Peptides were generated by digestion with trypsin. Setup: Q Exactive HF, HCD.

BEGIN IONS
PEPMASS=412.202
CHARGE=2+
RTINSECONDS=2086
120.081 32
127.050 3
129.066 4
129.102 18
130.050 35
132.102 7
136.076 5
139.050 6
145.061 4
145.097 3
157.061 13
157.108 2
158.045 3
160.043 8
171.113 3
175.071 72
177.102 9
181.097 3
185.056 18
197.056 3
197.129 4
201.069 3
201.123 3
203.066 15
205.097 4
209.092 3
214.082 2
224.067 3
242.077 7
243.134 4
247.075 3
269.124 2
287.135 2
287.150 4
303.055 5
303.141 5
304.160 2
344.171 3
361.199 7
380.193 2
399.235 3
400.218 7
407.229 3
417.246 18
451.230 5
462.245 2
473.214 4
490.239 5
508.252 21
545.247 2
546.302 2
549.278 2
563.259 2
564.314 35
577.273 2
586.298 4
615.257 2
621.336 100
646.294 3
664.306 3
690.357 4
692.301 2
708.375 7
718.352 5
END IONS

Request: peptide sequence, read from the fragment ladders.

The precursor is at m/z 412.202, its charge is 2+, and its neutral mass is 822.389 Da.

y series from the C-terminal end, starting value H2O + H+ (19.018):
y2 304.160: +285.142 = a gap that fits E + R, or V + W (order open)
y3 417.246: +113.086 = L/I
y4 564.314: +147.068 = F
y5 621.336: +57.022 = G
y6 708.375: +87.039 = S
How far from the last y ion to MH+? 115.02 = D

Together the steps give DSGFL[gap 285.142], with each open stretch written as its mass. Read L as L or I.

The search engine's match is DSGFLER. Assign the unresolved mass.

Gap 285.142 -> ER (285.144)
The peptide's calculated mass is 822.387 Da.

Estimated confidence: secure, 99%
Assigned peaks:
| m/z | ion |
|---|---|
| 120.081 | imm F |
| 127.050 | SG-H2O internal |
| 145.061 | SG internal |
| 157.108 | y1-H2O+ |
| 175.071 | a2+ |
| 177.102 | GF-CO internal |
| 185.056 | b2-H2O+ |
| 203.066 | b2+ |
| 205.097 | GF internal |
| 242.077 | b3-H2O+ |
| 243.134 | LE internal |
| 287.135 | y2-NH3+ |
| 304.160 | y2+ |
| 399.235 | y3-H2O+ |
| 400.218 | y3-NH3+ |
| 417.246 | y3+ |
| 546.302 | y4-H2O+ |
| 564.314 | y4+ |
| 621.336 | y5+ |
| 690.357 | y6-H2O+ |
| 708.375 | y6+ |